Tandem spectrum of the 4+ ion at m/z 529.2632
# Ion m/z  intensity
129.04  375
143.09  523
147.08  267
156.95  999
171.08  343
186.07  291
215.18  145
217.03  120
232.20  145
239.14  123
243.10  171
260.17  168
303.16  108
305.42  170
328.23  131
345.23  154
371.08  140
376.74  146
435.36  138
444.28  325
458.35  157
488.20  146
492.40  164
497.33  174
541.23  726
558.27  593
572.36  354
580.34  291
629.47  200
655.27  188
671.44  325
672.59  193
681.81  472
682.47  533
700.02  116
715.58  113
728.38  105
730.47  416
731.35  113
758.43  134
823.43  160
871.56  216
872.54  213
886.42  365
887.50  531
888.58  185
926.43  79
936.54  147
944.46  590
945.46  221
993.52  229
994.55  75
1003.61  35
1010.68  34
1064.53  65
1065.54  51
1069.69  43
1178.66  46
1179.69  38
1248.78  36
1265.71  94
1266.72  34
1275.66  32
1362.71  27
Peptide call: KWENPPPSNAGLEDFERK
Match probability: 99%
Molecular formula: C94H140N26O30; Calculated mass: 2113.0229 Da; Precursor error: +0.4 ppm; Matched intensity: 34%; Cleavages seen: 10 of 17; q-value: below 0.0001; Protein match: cAMP-dependent protein kinase catalytic subunit beta (Prkacb, P68181); Location: 30-47; Organism: Mus musculus; Precursor neutral mass: 2113.024 Da
Fragment annotation: 129.04 (y1-H2O) | 147.08 (y1) | 303.16 (y2) | 328.23 (b5 2+) | 376.74 (b6 2+) | 444.28 (b3) | 497.33 (y8 2+) | 541.23 (b4-NH3) | 558.27 (b4) | 655.27 (b5) | 681.81 (y12 2+) | 730.47 (y13 2+) | 823.43 (y6) | 936.54 (y7 or b8) | 993.52 (y8) | 994.55 (y8 M+1) | 1064.53 (y9) | 1065.54 (y9 M+1) | 1265.71 (y11) | 1266.72 (y11 M+1) | 1362.71 (y12)

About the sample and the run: The sample was taken from Mus musculus. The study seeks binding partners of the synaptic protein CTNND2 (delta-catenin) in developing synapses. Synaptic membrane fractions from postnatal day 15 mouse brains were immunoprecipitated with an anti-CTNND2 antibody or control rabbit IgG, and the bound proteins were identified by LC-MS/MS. Brain subcellular fractionation gave CHAPS-solubilised synaptic membranes; co-IP used anti-CTNND2 or IgG cross-linked to protein G magnetic beads; on-bead trypsin/LysC digestion; C18 StageTip desalting; LC-MS/MS on an Orbitrap Fusion. Enzyme: trypsin. Instrument: Orbitrap Fusion, HCD. Fragments were measured at unit resolution, so match them within 0.5 m/z.